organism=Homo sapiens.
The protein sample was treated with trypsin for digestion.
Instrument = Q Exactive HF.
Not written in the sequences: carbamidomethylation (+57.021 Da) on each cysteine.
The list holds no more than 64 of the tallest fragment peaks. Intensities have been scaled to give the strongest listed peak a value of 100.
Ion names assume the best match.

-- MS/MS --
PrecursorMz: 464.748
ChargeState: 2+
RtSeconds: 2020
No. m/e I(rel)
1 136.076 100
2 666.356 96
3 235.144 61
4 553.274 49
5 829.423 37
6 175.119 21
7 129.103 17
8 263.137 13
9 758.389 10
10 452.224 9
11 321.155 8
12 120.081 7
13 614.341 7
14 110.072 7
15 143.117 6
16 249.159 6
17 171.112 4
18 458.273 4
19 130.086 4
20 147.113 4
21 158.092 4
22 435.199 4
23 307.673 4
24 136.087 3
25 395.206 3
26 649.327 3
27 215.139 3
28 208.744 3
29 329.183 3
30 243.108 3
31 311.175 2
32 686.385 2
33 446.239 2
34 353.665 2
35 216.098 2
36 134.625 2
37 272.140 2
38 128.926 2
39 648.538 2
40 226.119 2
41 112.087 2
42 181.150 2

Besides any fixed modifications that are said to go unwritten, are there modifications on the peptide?
No, none to report.

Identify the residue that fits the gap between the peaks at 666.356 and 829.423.
The interval measures 163.067 and matches tyrosine (Y), residue mass 163.063.

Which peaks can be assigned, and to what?
| m/z | ion |
|---|---|
| 175.119 | y1 |
| 452.224 | y3 |
| 553.274 | y4 |
| 666.356 | y5 |
| 829.423 | y6 |
| 263.137 | b2 |
| 158.092 | y1-NH3 |
| 321.155 | y2-NH3 |
| 435.199 | y3-NH3 |
| 649.327 | y5-NH3 |
| 235.144 | a2 |
| 215.139 | internal IT |
| 216.098 | internal TN |
| 329.183 | internal ITN |
| 112.087 | immonium R-NH3 |
| 136.076 | immonium Y |

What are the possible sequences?
VYITNYR
How sure: 99%
Runners-up: none

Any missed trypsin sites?
Zero missed sites.

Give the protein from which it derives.
Myotubularin (MTM1, Q13496), residues 63 to 69.